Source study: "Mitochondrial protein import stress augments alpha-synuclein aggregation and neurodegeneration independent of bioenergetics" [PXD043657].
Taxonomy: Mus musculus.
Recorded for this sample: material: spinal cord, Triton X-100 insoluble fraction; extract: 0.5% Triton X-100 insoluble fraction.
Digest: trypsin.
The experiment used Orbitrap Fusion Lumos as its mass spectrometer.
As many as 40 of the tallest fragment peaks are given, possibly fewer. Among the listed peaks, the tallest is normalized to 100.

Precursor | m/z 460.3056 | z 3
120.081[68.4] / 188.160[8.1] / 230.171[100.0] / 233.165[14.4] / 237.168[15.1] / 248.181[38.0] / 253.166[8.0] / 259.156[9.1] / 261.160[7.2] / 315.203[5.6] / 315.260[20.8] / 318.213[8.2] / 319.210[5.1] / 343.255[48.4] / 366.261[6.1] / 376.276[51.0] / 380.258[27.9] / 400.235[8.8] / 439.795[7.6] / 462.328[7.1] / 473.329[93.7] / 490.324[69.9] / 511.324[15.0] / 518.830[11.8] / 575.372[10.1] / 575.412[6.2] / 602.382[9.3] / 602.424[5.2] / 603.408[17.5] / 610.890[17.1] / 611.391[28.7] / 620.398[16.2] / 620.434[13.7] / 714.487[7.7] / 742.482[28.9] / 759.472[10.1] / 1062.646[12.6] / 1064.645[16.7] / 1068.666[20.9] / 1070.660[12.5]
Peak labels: {"F immonium": 120.081, "cleaved tag": 230.171, "int FI-CO": 233.165, "y2(2+)": 237.168, "int FI": 261.160, "a1": 315.260, "b1": 343.255, "y1": 376.276, "b4(2+)": 380.258, "a2": 462.328, "y2": 473.329, "b2": 490.324, "y6(2+)": 518.830, "a3": 575.412, "b3": 603.408, "y3": 620.398, "b4-NH3": 742.482, "y4-NH3": 759.472}
Sequence: [TMT6plex]-IFIRFPK[TMT6plex]
Match confidence: 99%
Chemical formula: C63[13C]8H113N13[15N]2O12
Calculated mass: 1377.8902 Da
Mass error: +3.4 ppm
Matched intensity: 69%
Bonds covered: 6 of 6
Source protein: Unconventional myosin-Ic (Myo1c, Q9WTI7)
Protein positions: 715-721
Organism: Mus musculus
Order not fixed by the main ion series: none